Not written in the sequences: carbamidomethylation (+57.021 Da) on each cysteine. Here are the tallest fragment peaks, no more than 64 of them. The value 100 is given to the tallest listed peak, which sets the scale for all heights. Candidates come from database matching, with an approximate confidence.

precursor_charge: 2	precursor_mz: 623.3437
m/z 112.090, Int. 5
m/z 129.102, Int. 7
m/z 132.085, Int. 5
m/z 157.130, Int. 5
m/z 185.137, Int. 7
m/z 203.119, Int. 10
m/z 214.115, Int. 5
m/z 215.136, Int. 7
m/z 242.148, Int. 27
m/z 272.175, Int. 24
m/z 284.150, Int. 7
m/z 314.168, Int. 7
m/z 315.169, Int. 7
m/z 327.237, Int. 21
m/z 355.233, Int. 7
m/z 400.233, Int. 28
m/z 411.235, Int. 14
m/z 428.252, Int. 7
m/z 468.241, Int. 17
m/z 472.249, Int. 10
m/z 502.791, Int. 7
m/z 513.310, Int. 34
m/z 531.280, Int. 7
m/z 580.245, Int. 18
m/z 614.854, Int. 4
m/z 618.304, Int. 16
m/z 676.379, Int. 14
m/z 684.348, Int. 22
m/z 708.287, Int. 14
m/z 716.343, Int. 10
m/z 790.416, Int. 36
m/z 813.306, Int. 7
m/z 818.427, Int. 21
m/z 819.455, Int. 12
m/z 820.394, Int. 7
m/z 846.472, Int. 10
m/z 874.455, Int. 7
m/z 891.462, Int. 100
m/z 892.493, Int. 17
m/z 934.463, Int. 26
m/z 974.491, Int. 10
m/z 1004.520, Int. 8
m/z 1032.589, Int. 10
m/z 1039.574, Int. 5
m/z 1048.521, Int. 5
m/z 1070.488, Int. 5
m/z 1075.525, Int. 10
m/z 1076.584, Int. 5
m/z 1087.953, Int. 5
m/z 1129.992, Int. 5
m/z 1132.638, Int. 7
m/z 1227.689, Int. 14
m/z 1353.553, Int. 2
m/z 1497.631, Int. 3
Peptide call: LGALTNYLQPR
How sure: probable, 90%
Alternatives: -
Mods: none
Elemental formula: C56H92N16O16
Monoisotopic mass: 1244.6877 Da
Explained intensity: 50%
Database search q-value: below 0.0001
Stretches of unproven order: G2-A3, P10-R11
Fragment matches:
m/z 112.090, Int. 5 [R-NH3 immonium]
m/z 129.102, Int. 7 [unknown]
m/z 132.085, Int. 5 [unknown]
m/z 157.130, Int. 5 [unknown]
m/z 185.137, Int. 7 [unknown]
m/z 203.119, Int. 10 [unknown]
m/z 214.115, Int. 5 [unknown]
m/z 215.136, Int. 7 [internal-LT]
m/z 242.148, Int. 27 [b3]
m/z 272.175, Int. 24 [y2]
m/z 284.150, Int. 7 [unknown]
m/z 314.168, Int. 7 [unknown]
m/z 315.169, Int. 7 [unknown]
m/z 327.237, Int. 21 [a4]
m/z 355.233, Int. 7 [b4]
m/z 400.233, Int. 28 [y3]
m/z 411.235, Int. 14 [unknown]
m/z 428.252, Int. 7 [unknown]
m/z 468.241, Int. 17 [unknown]
m/z 472.249, Int. 10 [unknown]
m/z 502.791, Int. 7 [y8^2+]
m/z 513.310, Int. 34 [y4]
m/z 531.280, Int. 7 [unknown]
m/z 580.245, Int. 18 [unknown]
m/z 614.854, Int. 4 [p-NH3^2+]
m/z 618.304, Int. 16 [unknown]
m/z 676.379, Int. 14 [y5]
m/z 684.348, Int. 22 [unknown]
m/z 708.287, Int. 14 [unknown]
m/z 716.343, Int. 10 [b7-NH3]
m/z 790.416, Int. 36 [y6]
m/z 813.306, Int. 7 [unknown]
m/z 818.427, Int. 21 [unknown]
m/z 819.455, Int. 12 [unknown]
m/z 820.394, Int. 7 [unknown]
m/z 846.472, Int. 10 [b8]
m/z 874.455, Int. 7 [y7-NH3]
m/z 891.462, Int. 100 [y7]
m/z 892.493, Int. 17 [unknown]
m/z 934.463, Int. 26 [unknown]
m/z 974.491, Int. 10 [unknown]
m/z 1004.520, Int. 8 [y8]
m/z 1032.589, Int. 10 [unknown]
m/z 1039.574, Int. 5 [unknown]
m/z 1048.521, Int. 5 [unknown]
m/z 1070.488, Int. 5 [unknown]
m/z 1075.525, Int. 10 [unknown]
m/z 1076.584, Int. 5 [unknown]
m/z 1087.953, Int. 5 [unknown]
m/z 1129.992, Int. 5 [unknown]
m/z 1132.638, Int. 7 [y10]
m/z 1227.689, Int. 14 [unknown]
m/z 1353.553, Int. 2 [unknown]
m/z 1497.631, Int. 3 [unknown]

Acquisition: Peptides were generated by digestion with trypsin.